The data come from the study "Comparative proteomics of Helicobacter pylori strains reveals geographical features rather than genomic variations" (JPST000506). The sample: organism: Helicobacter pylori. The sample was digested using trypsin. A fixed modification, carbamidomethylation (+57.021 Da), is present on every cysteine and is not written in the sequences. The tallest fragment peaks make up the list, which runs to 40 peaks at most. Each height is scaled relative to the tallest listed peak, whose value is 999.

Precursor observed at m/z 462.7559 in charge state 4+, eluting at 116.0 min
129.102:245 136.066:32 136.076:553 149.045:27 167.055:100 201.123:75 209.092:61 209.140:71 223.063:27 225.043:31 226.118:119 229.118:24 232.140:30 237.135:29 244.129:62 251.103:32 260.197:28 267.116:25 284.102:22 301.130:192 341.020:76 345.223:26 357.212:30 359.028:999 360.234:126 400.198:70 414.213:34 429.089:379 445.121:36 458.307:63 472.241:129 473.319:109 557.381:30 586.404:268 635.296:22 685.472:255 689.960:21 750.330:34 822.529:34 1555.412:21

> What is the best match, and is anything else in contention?
DKIDYDIYHVLIGRK [0.99]

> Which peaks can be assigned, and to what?
129.10: y1-H2O
136.08: imm. Y
226.12: b2-H2O
244.13: b2
357.21: b3
360.23: y3
400.20: internal YHV
414.21: internal IYH
472.24: b4
473.32: y4
586.40: y5
685.47: y6
750.33: b6
822.53: y7